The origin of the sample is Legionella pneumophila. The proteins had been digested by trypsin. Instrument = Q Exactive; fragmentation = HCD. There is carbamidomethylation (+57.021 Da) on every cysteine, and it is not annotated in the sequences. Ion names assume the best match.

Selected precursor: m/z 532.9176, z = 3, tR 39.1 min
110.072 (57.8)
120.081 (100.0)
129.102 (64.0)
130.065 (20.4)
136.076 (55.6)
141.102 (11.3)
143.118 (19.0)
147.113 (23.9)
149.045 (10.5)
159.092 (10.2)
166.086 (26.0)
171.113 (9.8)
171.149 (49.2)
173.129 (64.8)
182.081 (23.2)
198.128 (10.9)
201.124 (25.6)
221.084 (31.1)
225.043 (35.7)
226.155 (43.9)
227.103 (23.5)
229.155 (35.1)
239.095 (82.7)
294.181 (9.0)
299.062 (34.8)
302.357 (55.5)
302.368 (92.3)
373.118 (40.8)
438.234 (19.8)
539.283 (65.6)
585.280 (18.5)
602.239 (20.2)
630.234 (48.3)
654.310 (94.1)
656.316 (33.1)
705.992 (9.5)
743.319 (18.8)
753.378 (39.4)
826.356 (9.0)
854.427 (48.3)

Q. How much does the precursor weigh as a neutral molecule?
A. A neutral mass of 1595.731 Da follows from (m/z − 1.00728) × 3.

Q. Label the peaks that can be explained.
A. 120.081 (F immonium) | 129.102 (y1-H2O+) | 141.102 (a2+) | 147.113 (y1+) | 159.092 (W immonium) | 294.181 (y2+) | 373.118 (int PCD) | 438.234 (y4+) | 539.283 (y5+) | 602.239 (a5+) | 630.234 (b5+) | 654.310 (y6+) | 743.319 (b6+) | 753.378 (y7+) | 826.356 (b7-H2O+) | 854.427 (y8+)

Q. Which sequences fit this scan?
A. APCDWITVDTGSFK, probability 99%

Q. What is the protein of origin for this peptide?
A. Small ribosomal subunit protein uS4 (rpsD, Q5ZYL9), residues 166 to 179.

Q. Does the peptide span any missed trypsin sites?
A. None.

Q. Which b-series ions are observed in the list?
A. b5 and b6.

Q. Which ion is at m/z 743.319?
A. The ion at m/z 743.319 is b6+, corresponding to the first 6 residues (APCDWI), charge 1+.